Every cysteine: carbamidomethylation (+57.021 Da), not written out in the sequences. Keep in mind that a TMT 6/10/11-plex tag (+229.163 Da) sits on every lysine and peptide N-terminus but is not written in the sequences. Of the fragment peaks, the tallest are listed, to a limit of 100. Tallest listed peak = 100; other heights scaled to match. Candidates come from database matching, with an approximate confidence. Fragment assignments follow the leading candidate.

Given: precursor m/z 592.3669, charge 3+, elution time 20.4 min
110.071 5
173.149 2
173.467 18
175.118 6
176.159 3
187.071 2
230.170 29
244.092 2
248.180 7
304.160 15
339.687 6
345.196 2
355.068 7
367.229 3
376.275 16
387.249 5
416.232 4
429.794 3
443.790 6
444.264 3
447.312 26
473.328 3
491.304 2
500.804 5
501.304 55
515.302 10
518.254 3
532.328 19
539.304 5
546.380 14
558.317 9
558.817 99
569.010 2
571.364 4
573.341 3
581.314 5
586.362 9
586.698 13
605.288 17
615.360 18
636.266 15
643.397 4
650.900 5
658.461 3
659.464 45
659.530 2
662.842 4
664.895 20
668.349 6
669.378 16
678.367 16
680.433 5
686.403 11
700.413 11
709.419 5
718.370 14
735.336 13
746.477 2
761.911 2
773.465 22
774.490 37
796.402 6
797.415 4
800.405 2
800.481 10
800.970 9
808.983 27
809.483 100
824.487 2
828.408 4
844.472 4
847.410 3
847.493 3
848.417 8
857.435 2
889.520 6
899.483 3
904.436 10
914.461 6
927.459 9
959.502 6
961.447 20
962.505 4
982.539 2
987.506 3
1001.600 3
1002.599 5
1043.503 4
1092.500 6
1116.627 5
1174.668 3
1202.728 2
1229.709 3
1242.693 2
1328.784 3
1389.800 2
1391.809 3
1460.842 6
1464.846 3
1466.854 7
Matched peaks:
mz,ion
376.275,y1
447.312,y2
546.380,y3
659.464,y4
774.490,y5
889.520,y6
1002.599,y7
680.433,y8++
416.232,b2
387.249,b3++
443.790,b4++
1001.600,b5
501.304,b5++
1116.627,b6
558.817,b6++
1229.709,b7
615.360,b7++
1328.784,b8
664.895,b8++
700.413,b9++
586.362,precursor-H2O+++
230.170,intact tag
586.698,precursor-H2O+++ 13C
Candidate: GEKLDDLVAK
Est. probability: 99%
Competing matches: none found
Mods: only the fixed ones
Mass error: -1.1 ppm
Cleavages seen: 8 of 9
Protein match: Synaptobrevin homolog YKT6 (CTHT_0026260, G0S6C4)
Residues: 164-173
Order not shown by the fragments: G1-E2

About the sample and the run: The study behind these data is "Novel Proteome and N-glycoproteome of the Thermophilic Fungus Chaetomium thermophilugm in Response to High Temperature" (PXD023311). Species sampled: Thermochaetoides thermophila. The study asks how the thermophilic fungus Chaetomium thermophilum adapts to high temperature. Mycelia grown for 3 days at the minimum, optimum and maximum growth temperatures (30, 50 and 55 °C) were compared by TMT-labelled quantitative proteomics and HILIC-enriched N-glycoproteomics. Conditions of this sample: strain: CGMCC 3.17990; material: mycelium; medium: CCM medium; time: 3 days growth; temperature: 30, 50 and 55 °C mixed in one TMT set; fraction: 1. The sample was digested using trypsin. Recorded with HCD fragmentation (instrument: Q Exactive Plus).